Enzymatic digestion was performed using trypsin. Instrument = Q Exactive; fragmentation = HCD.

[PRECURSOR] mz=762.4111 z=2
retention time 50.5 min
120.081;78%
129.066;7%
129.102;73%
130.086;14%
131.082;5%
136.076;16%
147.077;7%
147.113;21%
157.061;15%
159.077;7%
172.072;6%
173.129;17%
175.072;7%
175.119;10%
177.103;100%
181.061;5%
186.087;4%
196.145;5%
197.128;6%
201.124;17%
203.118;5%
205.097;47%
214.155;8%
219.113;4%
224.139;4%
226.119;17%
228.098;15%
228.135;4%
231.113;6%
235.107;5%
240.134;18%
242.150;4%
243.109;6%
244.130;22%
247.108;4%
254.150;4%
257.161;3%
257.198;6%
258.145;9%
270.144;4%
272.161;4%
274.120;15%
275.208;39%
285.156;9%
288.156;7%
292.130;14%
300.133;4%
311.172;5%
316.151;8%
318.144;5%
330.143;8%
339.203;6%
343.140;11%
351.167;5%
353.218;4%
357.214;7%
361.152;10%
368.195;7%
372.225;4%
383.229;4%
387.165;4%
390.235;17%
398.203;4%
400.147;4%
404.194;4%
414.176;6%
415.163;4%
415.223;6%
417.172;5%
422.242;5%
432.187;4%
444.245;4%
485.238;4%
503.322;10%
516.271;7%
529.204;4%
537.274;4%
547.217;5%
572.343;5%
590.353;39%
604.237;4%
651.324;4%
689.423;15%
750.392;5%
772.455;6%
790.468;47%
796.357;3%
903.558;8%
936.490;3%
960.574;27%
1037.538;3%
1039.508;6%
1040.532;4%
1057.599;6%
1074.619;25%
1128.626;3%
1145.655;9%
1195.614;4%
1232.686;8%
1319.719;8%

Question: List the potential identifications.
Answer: GFSSANGITVSLDKK, firm

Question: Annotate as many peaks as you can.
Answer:
imm. F 120.081
y1-H2O 129.102
y1-NH3 130.086
int(SA-CO) 131.082
int(SS-CO) 147.077
y1 147.113
int(SS-H2O) 157.061
int(SA) 159.077
int(NG) 172.072
int(TV-CO) 173.129
int(SS) 175.072
a2 177.103
int(AN) 186.087
int(TV) 201.124
b2 205.097
int(FS) 235.107
int(ANG) 243.109
int(DK) 244.130
int(GIT-H2O) 254.150
y2-H2O 257.198
int(TVS-H2O) 270.144
int(GIT) 272.161
b3-H2O 274.120
y2 275.208
int(NGI) 285.156
int(TVS) 288.156
b3 292.130
int(SLD) 316.151
int(SANG) 330.143
int(LDK) 357.214
b4-H2O 361.152
y3-H2O 372.225
y3 390.235
b5-H2O 432.187
int(SLDK) 444.245
y4 503.322
b6-NH3 547.217
y5-H2O 572.343
y5 590.353
b7-NH3 604.237
y6 689.423
y7-H2O 772.455
y7 790.468
y8 903.558
y9 960.574
y10-NH3 1057.599
y10 1074.619
y11-NH3 1128.626
y11 1145.655
y12 1232.686
y13 1319.719

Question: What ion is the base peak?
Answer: For m/z 177.103, the assignment is a2: the first 2 residues (GF), charge 1+, minus CO.

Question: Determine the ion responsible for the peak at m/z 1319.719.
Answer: The peak at m/z 1319.719 is assigned to y13, which represents the last 13 residues (SSANGITVSLDKK), charge 1+.